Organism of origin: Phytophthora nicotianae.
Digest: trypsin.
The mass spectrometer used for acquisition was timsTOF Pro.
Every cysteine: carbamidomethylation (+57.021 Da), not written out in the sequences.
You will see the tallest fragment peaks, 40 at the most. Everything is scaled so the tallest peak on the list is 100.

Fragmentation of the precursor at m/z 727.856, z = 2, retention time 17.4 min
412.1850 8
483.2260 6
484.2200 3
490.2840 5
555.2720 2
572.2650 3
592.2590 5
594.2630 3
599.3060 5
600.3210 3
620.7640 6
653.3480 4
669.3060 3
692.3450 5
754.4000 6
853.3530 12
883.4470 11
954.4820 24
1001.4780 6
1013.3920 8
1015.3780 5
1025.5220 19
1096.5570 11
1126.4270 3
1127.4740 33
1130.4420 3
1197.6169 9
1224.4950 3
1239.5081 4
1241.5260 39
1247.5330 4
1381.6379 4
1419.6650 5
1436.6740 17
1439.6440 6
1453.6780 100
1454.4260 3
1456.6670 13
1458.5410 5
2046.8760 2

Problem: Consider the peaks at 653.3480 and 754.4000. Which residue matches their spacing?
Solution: The match is threonine (T): gap 101.0520, residue mass 101.0477.

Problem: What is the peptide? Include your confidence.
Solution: EQTAAAQ(+0.98)TYLTEK (almost certain, 99%)

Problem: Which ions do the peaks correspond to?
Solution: y8 = 954.4820, y9 = 1025.5220, y7 = 883.4470, y10 = 1096.5570, y11 = 1197.6169, b4-H2O = 412.1850, y6 = 754.4000, b5-H2O = 483.2260, y4 = 490.2840, y11++ = 599.3060, y5 = 653.3480, b6 = 572.2650

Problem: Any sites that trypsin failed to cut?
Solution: No site was missed.

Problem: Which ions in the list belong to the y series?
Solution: y4, y5, y6, y7, y8, y9, y10 and y11.

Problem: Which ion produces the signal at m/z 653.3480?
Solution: m/z 653.3480 = y5; the last 5 residues (YLTEK), charge 1+.

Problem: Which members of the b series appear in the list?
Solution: b6.